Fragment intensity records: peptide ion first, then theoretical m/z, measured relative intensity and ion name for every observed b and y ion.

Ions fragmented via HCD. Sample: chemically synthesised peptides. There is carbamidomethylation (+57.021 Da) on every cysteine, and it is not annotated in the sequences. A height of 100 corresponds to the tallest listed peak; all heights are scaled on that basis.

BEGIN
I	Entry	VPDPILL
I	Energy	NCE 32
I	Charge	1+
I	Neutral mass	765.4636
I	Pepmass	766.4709
197.128 Th, 19 "b2"
245.186 Th, 18 "y2"
312.155 Th, 43 "b3"
409.208 Th, 39 "b4"
455.323 Th, 100 "y4"
522.292 Th, 94 "b5"
570.350 Th, 19 "y5"
635.376 Th, 47 "b6"
667.403 Th, 32 "y6"
END

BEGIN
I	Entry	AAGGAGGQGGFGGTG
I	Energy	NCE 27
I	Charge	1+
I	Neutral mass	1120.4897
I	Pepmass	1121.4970
257.124 Th, 10 "b4"
328.162 Th, 13 "b5"
385.183 Th, 14 "b6"
442.204 Th, 25 "b7"
495.220 Th, 14 "y6"
552.241 Th, 67 "y7"
570.263 Th, 68 "b8"
627.284 Th, 40 "b9"
680.300 Th, 29 "y8"
684.306 Th, 23 "b10"
737.321 Th, 31 "y9"
794.343 Th, 63 "y10"
831.374 Th, 66 "b11"
865.380 Th, 18 "y11"
888.396 Th, 34 "b12"
922.401 Th, 26 "y12"
945.417 Th, 27 "b13"
979.423 Th, 100 "y13"
1046.465 Th, 29 "b14"
1050.460 Th, 8 "y14"
END

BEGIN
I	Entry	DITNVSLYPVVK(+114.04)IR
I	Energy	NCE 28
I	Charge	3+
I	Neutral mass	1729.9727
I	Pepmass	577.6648
175.119 Th, 4 "y1"
229.118 Th, 19 "b2"
288.203 Th, 4 "y2"
315.208 Th, 4 "y4²⁺"
330.166 Th, 6 "b3"
413.269 Th, 55 "y6²⁺"
444.209 Th, 4 "b4"
494.801 Th, 12 "y7²⁺"
530.341 Th, 13 "y3"
543.277 Th, 9 "b5"
594.859 Th, 1 "y9²⁺"
629.409 Th, 30 "y4"
630.309 Th, 3 "b6"
644.393 Th, 2 "y10²⁺"
728.478 Th, 10 "y5"
743.393 Th, 7 "b7"
751.938 Th, 6 "y12²⁺"
825.531 Th, 100 "y6"
906.457 Th, 5 "b8"
988.594 Th, 23 "y7"
1101.678 Th, 5 "y8"
1188.710 Th, 10 "y9"
END

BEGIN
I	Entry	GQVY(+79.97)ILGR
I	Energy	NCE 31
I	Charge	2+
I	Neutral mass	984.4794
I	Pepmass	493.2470
175.119 Th, 7 "y1"
186.087 Th, 74 "b2"
232.140 Th, 41 "y2"
285.156 Th, 8 "b3"
345.224 Th, 28 "y3"
400.707 Th, 28 "y6²⁺"
458.309 Th, 31 "y4"
528.185 Th, 3 "b4"
641.269 Th, 2 "b5"
701.338 Th, 100 "y5"
800.407 Th, 100 "y6"
END

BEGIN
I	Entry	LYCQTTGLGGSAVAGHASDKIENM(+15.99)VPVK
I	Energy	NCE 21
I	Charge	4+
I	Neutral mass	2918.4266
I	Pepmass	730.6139
277.155 Th, 43 "b2"
437.185 Th, 43 "b3"
661.670 Th, 29 "y20³⁺"
718.372 Th, 71 "y22³⁺"
752.055 Th, 71 "y23³⁺"
770.893 Th, 14 "y14²⁺"
785.737 Th, 57 "y24³⁺"
806.412 Th, 29 "y15²⁺"
828.423 Th, 57 "y25³⁺"
855.946 Th, 14 "y16²⁺"
881.767 Th, 100 "y26³⁺"
992.002 Th, 29 "y20²⁺"
END

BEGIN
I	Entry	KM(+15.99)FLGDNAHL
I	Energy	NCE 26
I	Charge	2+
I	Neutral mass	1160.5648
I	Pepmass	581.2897
132.102 Th, 2 "y1"
269.161 Th, 51 "y2"
276.138 Th, 19 "b2"
340.198 Th, 7 "y3"
411.694 Th, 2 "b7²⁺"
423.206 Th, 6 "b3"
447.213 Th, 1 "b8²⁺"
454.241 Th, 17 "y4"
515.742 Th, 100 "b9²⁺"
517.242 Th, 17 "y9²⁺"
536.290 Th, 12 "b4"
569.268 Th, 4 "y5"
593.312 Th, 2 "b5"
626.289 Th, 47 "y6"
708.339 Th, 14 "b6"
739.373 Th, 29 "y7"
822.381 Th, 9 "b7"
886.442 Th, 77 "y8"
893.419 Th, 65 "b8"
1030.477 Th, 3 "b9"
1033.477 Th, 56 "y9"
END

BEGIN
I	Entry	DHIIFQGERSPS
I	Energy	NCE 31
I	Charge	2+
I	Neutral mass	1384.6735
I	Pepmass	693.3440
203.103 Th, 5 "y2"
253.093 Th, 100 "b2"
290.135 Th, 1 "y3"
366.177 Th, 66 "b3"
446.236 Th, 5 "y4"
479.261 Th, 17 "b4"
548.780 Th, 2 "b9²⁺"
575.278 Th, 2 "y5"
592.296 Th, 4 "b10²⁺"
626.330 Th, 5 "b5"
632.300 Th, 17 "y6"
635.831 Th, 6 "y11²⁺"
640.823 Th, 1 "b11²⁺"
754.388 Th, 3 "b6"
760.358 Th, 16 "y7"
907.427 Th, 48 "y8"
1020.511 Th, 56 "y9"
1133.595 Th, 27 "y10"
1183.585 Th, 1 "b10"
END

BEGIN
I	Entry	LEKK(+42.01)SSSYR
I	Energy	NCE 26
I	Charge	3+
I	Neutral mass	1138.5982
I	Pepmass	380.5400
175.119 Th, 19 "y1"
243.134 Th, 9 "b2"
256.627 Th, 2 "y4²⁺"
271.171 Th, 6 "b4²⁺"
314.687 Th, 2 "b5²⁺"
338.182 Th, 24 "y2"
385.196 Th, 9 "y6²⁺"
425.214 Th, 60 "y3"
449.243 Th, 95 "y7²⁺"
512.246 Th, 55 "y4"
513.764 Th, 100 "y8²⁺"
541.334 Th, 3 "b4"
599.278 Th, 93 "y5"
769.384 Th, 71 "y6"
END

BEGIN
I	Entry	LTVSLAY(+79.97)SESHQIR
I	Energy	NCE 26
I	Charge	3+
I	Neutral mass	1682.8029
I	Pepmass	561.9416
175.119 Th, 3 "y1"
215.139 Th, 19 "b2"
288.203 Th, 2 "y2"
401.239 Th, 2 "b4"
416.262 Th, 2 "y3"
428.717 Th, 1 "y7²⁺"
550.232 Th, 9 "y8²⁺"
553.320 Th, 3 "y4"
585.751 Th, 42 "y9²⁺"
640.353 Th, 4 "y5"
642.293 Th, 33 "y10²⁺"
685.809 Th, 100 "y11²⁺"
735.343 Th, 97 "y12²⁺"
769.395 Th, 6 "y6"
785.867 Th, 38 "y13²⁺"
856.427 Th, 7 "y7"
1099.457 Th, 4 "y8"
1170.494 Th, 4 "y9"
END

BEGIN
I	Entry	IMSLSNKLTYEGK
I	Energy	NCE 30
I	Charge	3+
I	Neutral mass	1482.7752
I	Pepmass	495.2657
147.113 Th, 23 "y1"
204.134 Th, 59 "y2"
245.132 Th, 31 "b2"
332.164 Th, 15 "b3"
333.177 Th, 29 "y3"
476.759 Th, 15 "y8²⁺"
496.240 Th, 53 "y4"
520.275 Th, 47 "y9²⁺"
576.817 Th, 16 "y10²⁺"
597.288 Th, 100 "y5"
620.333 Th, 37 "y11²⁺"
685.853 Th, 25 "y12²⁺"
710.372 Th, 73 "y6"
774.418 Th, 6 "b7"
952.510 Th, 16 "y8"
1039.542 Th, 57 "y9"
1152.626 Th, 4 "y10"
1239.658 Th, 7 "y11"
END